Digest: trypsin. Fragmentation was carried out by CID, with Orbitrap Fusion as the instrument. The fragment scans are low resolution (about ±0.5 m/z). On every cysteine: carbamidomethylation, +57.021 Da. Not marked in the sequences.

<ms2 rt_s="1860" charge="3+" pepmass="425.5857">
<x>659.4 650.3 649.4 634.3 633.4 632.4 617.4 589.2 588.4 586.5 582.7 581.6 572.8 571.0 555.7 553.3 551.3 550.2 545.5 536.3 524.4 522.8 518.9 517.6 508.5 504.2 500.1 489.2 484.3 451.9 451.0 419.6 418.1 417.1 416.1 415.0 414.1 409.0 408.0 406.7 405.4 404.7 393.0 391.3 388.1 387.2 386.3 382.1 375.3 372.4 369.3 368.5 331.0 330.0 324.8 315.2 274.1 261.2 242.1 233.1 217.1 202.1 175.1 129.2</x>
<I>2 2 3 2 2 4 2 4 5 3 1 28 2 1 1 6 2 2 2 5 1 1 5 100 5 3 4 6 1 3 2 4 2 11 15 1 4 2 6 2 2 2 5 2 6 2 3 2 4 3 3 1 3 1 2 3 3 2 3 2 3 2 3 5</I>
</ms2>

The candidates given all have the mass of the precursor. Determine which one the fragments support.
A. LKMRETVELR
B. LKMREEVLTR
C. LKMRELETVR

Answer: C, LKMRELETVR.

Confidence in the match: 99%
Annotation:
175.1 → y(1)
242.1 → b(2)
274.1 → y(2)
375.3 → y(3)
504.2 → y(4)
517.6 → y(8) 2+
581.6 → y(9) 2+